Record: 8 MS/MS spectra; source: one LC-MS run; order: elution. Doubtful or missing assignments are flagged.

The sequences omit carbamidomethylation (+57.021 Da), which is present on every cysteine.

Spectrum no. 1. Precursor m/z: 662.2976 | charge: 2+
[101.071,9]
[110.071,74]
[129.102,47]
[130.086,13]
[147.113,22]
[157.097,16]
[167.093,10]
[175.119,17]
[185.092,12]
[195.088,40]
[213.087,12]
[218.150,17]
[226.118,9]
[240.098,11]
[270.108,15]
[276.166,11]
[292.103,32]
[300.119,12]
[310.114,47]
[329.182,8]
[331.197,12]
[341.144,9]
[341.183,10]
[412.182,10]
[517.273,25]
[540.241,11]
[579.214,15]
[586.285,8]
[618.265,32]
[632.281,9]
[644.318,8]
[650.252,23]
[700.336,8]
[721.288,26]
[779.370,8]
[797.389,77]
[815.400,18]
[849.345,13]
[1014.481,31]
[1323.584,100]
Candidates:
  HGDPGDAAQQEAK (prob. 99%)
Molecular formula: C53H82N18O22; Monoisotopic mass: 1322.5851 Da
What each peak is: 147.113 y1; 218.150 y2; 1014.481 y10; 195.088 b2; 310.114 b3; 579.214 b6; 650.252 b7; 721.288 b8; 849.345 b9; 129.102 y1-H2O; 130.086 y1-NH3; 329.182 y3-H2O; 586.285 y5-NH3; 292.103 b3-H2O; 167.093 a2; 1323.584 p; 185.092 int. DP-CO; 213.087 int. DP; 270.108 int. GDP; 341.144 int. PGDA; 412.182 int. PGDAA; 540.241 int. PGDAAQ; 101.071 immonium Q; 110.071 immonium H

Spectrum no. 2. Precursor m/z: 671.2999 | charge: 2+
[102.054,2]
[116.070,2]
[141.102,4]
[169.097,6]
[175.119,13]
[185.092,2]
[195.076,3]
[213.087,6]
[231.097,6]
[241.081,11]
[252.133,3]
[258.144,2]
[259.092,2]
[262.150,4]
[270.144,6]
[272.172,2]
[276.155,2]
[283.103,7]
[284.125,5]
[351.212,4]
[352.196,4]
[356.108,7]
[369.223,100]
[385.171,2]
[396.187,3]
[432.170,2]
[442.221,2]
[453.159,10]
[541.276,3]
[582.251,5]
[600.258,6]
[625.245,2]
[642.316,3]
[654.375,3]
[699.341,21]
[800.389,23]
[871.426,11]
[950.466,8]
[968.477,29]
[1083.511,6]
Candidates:
  EEDPATGTGDPPR (prob. 99%)
Molecular formula: C54H84N16O24; Monoisotopic mass: 1340.5844 Da
What each peak is: 175.119 y1; 272.172 y2; 369.223 y3; 541.276 y5; 642.316 y6; 699.341 y7; 800.389 y8; 871.426 y9; 968.477 y10; 1083.511 y11; 259.092 b2; 351.212 y3-H2O; 352.196 y3-NH3; 950.466 y10-H2O; 241.081 b2-H2O; 356.108 b3-H2O; 453.159 b4-H2O; 625.245 b6-H2O; 102.054 a1; 231.097 a2; 141.102 int. PA-CO; 169.097 int. PA; 185.092 int. DP-CO; 213.087 int. DP; 252.133 int. PAT-H2O; 270.144 int. PAT; 284.125 int. DPA; 385.171 int. DPAT

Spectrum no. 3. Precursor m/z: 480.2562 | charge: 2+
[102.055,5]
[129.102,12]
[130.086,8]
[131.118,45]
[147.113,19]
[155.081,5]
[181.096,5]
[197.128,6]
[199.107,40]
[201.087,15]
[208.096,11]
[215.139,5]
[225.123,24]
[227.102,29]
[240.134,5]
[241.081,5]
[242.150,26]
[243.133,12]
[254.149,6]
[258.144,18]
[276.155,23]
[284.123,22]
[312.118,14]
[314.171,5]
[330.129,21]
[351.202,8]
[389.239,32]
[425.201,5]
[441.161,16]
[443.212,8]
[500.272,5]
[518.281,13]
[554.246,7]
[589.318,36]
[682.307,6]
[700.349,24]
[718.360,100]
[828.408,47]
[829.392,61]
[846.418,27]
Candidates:
  LQEAELEK (prob. 99%)
Molecular formula: C41H70N10O16; Monoisotopic mass: 958.4971 Da
What each peak is: 147.113 y1; 276.155 y2; 389.239 y3; 518.281 y4; 589.318 y5; 718.360 y6; 846.418 y7; 242.150 b2; 129.102 y1-H2O; 130.086 y1-NH3; 258.144 y2-H2O; 500.272 y4-H2O; 700.349 y6-H2O; 828.408 y7-H2O; 829.392 y7-NH3; 225.123 b2-NH3; 425.201 b4-NH3; 554.246 b5-NH3; 201.087 int. EA; 215.139 int. EL-CO; 243.133 int. EL; 312.118 int. EAE-H2O; 314.171 int. AEL; 330.129 int. EAE; 443.212 int. EAEL; 102.055 immonium E

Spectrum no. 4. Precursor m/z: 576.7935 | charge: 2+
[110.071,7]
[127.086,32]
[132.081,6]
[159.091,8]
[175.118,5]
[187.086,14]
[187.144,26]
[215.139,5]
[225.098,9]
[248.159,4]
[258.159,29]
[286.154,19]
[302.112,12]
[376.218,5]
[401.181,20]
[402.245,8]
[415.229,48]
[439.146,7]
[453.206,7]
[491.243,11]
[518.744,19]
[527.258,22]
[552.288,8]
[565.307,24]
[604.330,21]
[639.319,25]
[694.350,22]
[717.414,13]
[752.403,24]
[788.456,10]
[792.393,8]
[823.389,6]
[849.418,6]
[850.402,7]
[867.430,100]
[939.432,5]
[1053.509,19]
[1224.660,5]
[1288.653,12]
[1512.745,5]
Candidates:
  VWDISHPGNK (prob. 99%)
Molecular formula: C52H77N15O15; Monoisotopic mass: 1151.5724 Da
What each peak is: 415.229 y4; 552.288 y5; 639.319 y6; 752.403 y7; 867.430 y8; 1053.509 y9; 527.258 y9²⁺; 286.154 b2; 401.181 b3; 849.418 y8-H2O; 850.402 y8-NH3; 518.744 y9-NH3²⁺; 258.159 a2; 225.098 int. SH; 302.112 int. WD; 453.206 int. DISH; 110.071 immonium H; 159.091 immonium W

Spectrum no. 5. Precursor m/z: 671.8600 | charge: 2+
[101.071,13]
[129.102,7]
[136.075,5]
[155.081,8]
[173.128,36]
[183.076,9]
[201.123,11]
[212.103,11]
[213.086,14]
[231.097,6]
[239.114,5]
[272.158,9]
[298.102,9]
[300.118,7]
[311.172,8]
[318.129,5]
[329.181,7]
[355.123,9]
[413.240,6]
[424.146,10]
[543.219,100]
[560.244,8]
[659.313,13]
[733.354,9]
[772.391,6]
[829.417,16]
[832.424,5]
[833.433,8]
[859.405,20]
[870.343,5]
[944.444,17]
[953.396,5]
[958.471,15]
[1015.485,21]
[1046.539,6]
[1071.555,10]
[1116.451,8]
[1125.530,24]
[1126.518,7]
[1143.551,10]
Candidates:
  SAILVSEFSHPR (prob. 90%)
Molecular formula: C60H95N17O18; Monoisotopic mass: 1341.7041 Da
What each peak is: 859.405 y7; 958.471 y8; 272.158 b3; 1071.555 b10

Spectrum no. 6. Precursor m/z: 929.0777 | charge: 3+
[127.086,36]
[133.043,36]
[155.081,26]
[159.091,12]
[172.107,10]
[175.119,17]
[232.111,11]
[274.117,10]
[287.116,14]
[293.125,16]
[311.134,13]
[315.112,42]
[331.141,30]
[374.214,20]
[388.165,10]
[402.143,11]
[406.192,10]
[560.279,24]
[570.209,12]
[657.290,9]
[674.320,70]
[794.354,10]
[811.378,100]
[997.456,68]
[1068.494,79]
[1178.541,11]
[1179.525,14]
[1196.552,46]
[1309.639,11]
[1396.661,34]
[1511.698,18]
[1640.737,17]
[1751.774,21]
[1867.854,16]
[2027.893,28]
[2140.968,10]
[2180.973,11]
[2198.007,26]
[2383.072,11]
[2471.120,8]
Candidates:
  GPCSWGLCVQEDSLQAWHNGEAQR (prob. 99%)
Molecular formula: C117H173N37O39S2; Monoisotopic mass: 2784.2133 Da
What each peak is: 175.119 y1; 374.214 y3; 560.279 y5; 674.320 y6; 811.378 y7; 406.192 y7²⁺; 997.456 y8; 1068.494 y9; 1196.552 y10; 1309.639 y11; 1396.661 y12; 1511.698 y13; 1640.737 y14; 1867.854 y16; 2027.893 y17; 2140.968 y18; 2198.007 y19; 2471.120 y21; 155.081 b2; 315.112 b3; 402.143 b4; 657.290 y6-NH3; 794.354 y7-NH3; 1178.541 y10-H2O; 1179.525 y10-NH3; 1751.774 y15-NH3; 2180.973 y19-NH3; 570.209 b5-H2O; 127.086 a2; 287.116 a3; 274.117 int. SW; 331.141 int. SWG; 388.165 int. CVQ; 133.043 immonium C(cam); 159.091 immonium W

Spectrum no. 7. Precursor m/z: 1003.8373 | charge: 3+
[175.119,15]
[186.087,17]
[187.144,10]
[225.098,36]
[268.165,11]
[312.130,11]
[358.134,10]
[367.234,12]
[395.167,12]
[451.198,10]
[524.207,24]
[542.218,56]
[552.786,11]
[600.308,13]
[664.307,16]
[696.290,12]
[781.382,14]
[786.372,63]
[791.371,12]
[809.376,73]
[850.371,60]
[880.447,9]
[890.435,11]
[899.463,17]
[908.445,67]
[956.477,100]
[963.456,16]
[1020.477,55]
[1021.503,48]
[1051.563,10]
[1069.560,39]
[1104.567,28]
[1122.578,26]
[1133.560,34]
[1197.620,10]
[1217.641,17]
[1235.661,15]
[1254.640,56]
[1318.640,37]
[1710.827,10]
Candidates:
  SHSTEPGLVLTLGQGDVGQLGLGENVM(ox)ER (prob. 99%)
Molecular formula: C126H209N37O46S; Monoisotopic mass: 3008.4873 Da
What each peak is: 175.119 y1; 451.198 y3; 664.307 y5; 850.371 y7; 963.456 y8; 1020.477 y9; 1133.560 y10; 1318.640 y12; 225.098 b2; 312.130 b3; 542.218 b5; 696.290 b7; 809.376 b8; 908.445 b9; 1122.578 b11; 1235.661 b12; 600.308 y5-CH4SO; 899.463 y8-CH4SO; 956.477 y9-CH4SO; 1069.560 y10-CH4SO; 1197.620 y11-CH4SO; 1254.640 y12-CH4SO; 786.372 y15-H2O²⁺; 1710.827 y17-CH4SO; 395.167 b4-H2O; 524.207 b5-H2O; 791.371 b8-H2O; 890.435 b9-H2O; 1104.567 b11-H2O; 552.786 b11-H2O²⁺; 1217.641 b12-H2O; 781.382 a8; 880.447 a9; 186.087 int. GQ; 268.165 int. PGL; 358.134 int. GQGD; 367.234 int. PGLV

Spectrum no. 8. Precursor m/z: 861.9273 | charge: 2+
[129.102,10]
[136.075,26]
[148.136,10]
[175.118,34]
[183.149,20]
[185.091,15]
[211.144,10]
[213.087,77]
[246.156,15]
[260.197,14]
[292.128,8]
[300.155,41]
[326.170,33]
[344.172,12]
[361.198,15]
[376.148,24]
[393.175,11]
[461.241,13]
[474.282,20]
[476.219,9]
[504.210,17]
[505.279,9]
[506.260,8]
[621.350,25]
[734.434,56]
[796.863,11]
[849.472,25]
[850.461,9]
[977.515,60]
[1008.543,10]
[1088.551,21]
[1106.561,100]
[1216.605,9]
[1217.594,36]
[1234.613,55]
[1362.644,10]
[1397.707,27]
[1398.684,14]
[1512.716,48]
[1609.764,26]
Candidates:
  LPDYQEQDIFLWR (prob. 50%)
  IPDYQEQDIFLWR (prob. 50%)
What each peak is under the best match: 175.118 y1; 361.198 y2; 474.282 y3; 621.350 y4; 734.434 y5; 977.515 y7; 1106.561 y8; 1234.613 y9; 1512.716 y11; 1609.764 y12; 211.144 b2; 326.170 b3; 1362.644 b11; 344.172 y2-NH3; 1088.551 y8-H2O; 1216.605 y9-H2O; 1217.594 y9-NH3; 183.149 a2; 185.091 int. PD-CO; 213.087 int. PD; 292.128 int. YQ; 376.148 int. PDY; 504.210 int. PDYQ; 136.075 immonium Y

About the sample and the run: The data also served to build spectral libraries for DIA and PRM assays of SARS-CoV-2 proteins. Digestion protease: trypsin. Measured on Orbitrap Fusion Lumos.